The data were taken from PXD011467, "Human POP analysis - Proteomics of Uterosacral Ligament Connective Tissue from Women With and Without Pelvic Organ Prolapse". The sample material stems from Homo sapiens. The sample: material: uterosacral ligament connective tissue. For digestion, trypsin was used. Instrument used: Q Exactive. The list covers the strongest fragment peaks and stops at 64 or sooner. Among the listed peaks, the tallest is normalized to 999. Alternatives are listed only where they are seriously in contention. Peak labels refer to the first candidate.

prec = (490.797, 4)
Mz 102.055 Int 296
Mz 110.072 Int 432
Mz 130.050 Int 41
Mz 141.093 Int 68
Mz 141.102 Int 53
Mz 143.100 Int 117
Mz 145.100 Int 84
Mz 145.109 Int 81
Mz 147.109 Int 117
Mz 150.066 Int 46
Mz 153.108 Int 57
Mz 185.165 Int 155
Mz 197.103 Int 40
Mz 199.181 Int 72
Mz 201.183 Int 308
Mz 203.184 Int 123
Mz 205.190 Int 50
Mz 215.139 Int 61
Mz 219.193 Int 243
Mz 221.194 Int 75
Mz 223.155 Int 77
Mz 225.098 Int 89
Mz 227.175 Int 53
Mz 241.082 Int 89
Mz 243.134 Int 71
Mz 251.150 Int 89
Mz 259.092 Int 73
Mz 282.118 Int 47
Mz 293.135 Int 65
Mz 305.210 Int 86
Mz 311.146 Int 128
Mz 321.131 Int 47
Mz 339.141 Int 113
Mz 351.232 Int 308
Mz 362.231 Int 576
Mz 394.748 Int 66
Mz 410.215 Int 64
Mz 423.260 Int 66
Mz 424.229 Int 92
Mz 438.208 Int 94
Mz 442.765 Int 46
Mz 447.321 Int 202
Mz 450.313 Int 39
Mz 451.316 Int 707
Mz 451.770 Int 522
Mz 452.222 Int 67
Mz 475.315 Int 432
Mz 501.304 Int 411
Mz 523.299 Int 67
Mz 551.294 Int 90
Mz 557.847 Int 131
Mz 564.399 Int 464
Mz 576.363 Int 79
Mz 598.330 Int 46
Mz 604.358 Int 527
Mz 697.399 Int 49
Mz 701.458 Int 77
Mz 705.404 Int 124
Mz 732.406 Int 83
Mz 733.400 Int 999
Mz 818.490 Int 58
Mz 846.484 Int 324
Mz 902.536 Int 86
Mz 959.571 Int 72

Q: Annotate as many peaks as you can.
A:
mz,ion
451.32,y1
564.40,y2
701.46,y3
351.23,y3++
394.75,y4++
423.26,y5++
902.54,y6
451.77,y6++
501.30,y7++
557.85,y8++
362.23,b1
475.32,b2
604.36,b3
733.40,b4
846.48,b5
959.57,b6
442.77,y6-H2O++
447.32,a2
576.36,a3
705.40,a4
818.49,a5
197.10,internal-SH-CO
199.18,internal-LL-CO
215.14,internal-LE-CO
223.16,internal-HL-CO
225.10,internal-SH
227.18,internal-LL
241.08,internal-EQ[Deamidated]-H2O
243.13,internal-LE
251.15,internal-HL
259.09,internal-EQ[Deamidated]
282.12,internal-GSH
339.14,internal-GGSH
102.06,immonium E
110.07,immonium H
305.21,intact tag

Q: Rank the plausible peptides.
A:
  [iTRAQ8plex]-GLEQ[Deamidated]LLVGGSHLK[iTRAQ8plex] (99%)

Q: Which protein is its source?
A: Collagen alpha-1(VI) chain (COL6A1, P12109), residues 136 to 148.

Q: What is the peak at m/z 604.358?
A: m/z: 604.358 | Ion: b3 | Description: the first 3 residues (GLE), charge 1+

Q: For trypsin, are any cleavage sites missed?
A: None present.